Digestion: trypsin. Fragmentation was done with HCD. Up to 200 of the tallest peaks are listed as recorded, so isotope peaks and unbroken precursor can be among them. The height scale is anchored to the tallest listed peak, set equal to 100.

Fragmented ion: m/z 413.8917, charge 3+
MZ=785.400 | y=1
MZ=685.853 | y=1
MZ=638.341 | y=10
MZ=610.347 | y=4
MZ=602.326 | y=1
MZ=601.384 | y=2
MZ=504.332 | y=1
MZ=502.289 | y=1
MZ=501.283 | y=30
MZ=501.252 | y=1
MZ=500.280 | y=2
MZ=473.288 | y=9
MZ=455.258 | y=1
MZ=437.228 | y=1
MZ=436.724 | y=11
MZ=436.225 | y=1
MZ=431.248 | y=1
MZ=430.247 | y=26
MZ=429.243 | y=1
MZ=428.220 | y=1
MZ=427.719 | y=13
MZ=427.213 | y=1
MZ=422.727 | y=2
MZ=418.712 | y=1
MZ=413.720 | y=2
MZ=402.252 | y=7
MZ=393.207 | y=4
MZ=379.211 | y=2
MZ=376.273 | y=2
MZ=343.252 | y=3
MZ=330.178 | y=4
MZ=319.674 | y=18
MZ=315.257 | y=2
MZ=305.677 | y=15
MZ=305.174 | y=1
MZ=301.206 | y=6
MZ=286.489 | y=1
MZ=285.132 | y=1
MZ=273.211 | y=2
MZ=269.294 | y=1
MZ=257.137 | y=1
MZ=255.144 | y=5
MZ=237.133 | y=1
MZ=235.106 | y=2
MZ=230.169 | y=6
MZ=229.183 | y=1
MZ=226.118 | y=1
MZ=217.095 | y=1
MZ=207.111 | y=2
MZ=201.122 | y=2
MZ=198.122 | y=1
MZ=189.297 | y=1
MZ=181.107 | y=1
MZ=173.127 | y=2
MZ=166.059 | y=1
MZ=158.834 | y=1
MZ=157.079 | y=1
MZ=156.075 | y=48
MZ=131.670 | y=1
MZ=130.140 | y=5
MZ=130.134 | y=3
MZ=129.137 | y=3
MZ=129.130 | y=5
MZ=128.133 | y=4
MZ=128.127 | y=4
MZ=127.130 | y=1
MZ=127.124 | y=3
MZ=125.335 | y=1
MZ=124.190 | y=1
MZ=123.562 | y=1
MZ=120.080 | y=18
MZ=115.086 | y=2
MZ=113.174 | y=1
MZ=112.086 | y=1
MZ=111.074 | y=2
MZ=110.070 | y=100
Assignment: (+229.16)-AEAHFSLVH
Conf.: 0.99
Other contenders: none found
Modifications: a TMT 6/10/11-plex tag on the N-terminus
Formula: C54[13C]4H87N14[15N]O15
Calculated monoisotopic mass: 1238.6611 Da
Intensity explained: 86%
Bond coverage: 8 of 8
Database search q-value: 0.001
Neutral mass: 1238.653 Da
Specificity: one end was not made by the enzyme
Stretches of unproven order: none
Peak identities: Imm-H 110.070, Imm-H M+1 111.074, Imm-F 120.080, reporter ion 127.124, reporter ion 127.130, reporter ion 128.127, reporter ion 128.133, reporter ion 129.130, reporter ion 129.137, reporter ion 130.134, reporter ion 130.140, y1 156.075, y1 M+1 157.079, internal SL-CO 173.127, internal SL 201.122, internal FS-CO 207.111, internal FS-H2O 217.095, intact tag 230.169, internal FS 235.106, y2-H2O 237.133, y2 255.144, internal HF-CO 257.137, a1 273.211, internal HF 285.132, b1 301.206, b4^2 319.674, b5^2 393.207, a2 402.252, b6-H2O^2 427.719, b6-H2O^2 M+1 428.220, b2 430.247, b2 M+1 431.248, b6^2 436.724, b6^2 M+1 437.228, y4 455.258, a3 473.288, b3 501.283, b3 M+1 502.289, y5 602.326, a4 610.347, b4 638.341